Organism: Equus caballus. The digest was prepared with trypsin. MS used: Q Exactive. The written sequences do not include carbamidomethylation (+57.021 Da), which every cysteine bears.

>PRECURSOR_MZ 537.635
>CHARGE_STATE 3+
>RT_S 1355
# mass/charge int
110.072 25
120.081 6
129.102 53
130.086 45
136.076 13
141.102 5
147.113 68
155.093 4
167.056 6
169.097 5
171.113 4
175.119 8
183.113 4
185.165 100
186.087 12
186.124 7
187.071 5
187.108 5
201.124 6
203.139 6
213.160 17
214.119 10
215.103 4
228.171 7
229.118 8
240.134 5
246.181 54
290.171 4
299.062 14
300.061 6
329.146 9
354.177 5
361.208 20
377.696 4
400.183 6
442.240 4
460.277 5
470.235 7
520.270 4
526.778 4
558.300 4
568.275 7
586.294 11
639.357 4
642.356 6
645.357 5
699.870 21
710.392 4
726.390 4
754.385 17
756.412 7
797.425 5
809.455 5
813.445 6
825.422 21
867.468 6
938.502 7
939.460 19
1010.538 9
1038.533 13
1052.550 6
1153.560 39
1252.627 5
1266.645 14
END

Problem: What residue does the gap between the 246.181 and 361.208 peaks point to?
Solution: The interval measures 115.027 and matches aspartate (D), residue mass 115.027.

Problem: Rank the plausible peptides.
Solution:
1. VLDAVRGSPAANVDVK, 0.99

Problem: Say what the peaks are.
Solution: 185.165 = a2 | 147.113 = y1 | 246.181 = y2 | 129.102 = y1-H2O | 130.086 = y1-NH3 | 699.870 = y14 2+ | 361.208 = y3 | 213.160 = b2 | 186.087 = AN internal | 214.119 = NV internal | 329.146 = NVD internal | 229.118 = LD internal | 228.171 = y2-H2O | 568.275 = PAANVD internal | 756.412 = y15 2+ | 186.124 = NV-CO internal | 400.183 = ANVD internal | 642.356 = y13 2+ | 813.445 = y8 | 201.124 = LD-CO internal | 187.108 = VD-CO internal | 187.071 = DA internal | 141.102 = PA-CO internal | 240.134 = PAA internal | 169.097 = PA internal | 645.357 = y6 | 354.177 = PAAN internal | 460.277 = y4 | 171.113 = AV internal | 215.103 = VD internal | 442.240 = DAVR internal